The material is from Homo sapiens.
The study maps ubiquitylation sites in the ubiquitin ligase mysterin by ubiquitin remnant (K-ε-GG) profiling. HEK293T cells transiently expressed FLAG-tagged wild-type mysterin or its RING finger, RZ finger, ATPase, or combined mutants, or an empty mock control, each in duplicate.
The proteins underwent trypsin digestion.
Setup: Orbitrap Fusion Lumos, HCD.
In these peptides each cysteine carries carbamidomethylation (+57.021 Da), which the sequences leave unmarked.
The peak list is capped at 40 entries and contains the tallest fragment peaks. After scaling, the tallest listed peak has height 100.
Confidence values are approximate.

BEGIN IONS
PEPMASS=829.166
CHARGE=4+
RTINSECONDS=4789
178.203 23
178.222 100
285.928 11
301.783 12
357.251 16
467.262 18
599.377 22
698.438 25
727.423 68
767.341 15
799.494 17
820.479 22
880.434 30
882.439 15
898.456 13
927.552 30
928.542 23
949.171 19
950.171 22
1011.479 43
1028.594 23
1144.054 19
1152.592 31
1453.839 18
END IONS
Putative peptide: QAMHEGLLMPVVK[+114.0429]SEGGEDYTGATVIEPLK 90%
Modified residues: a diglycine remnant of ubiquitin on K13 | Calculated monoisotopic mass: 3312.6370 Da | Matched intensity: 35% | Backbone bonds with an ion: 9 of 29 | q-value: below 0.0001 | Neutral mass: 3312.635 Da | Order taken from the database: Q1-L7, P10-Y20, G22-A23, I26-E27, P28-K30
Interpreted peaks:
y(3): 357.251
y(5): 599.377
y(6): 698.438
b(7): 767.341
y(7): 799.494
b(8): 880.434
y(9): 927.552
b(9): 1011.479
y(10): 1028.594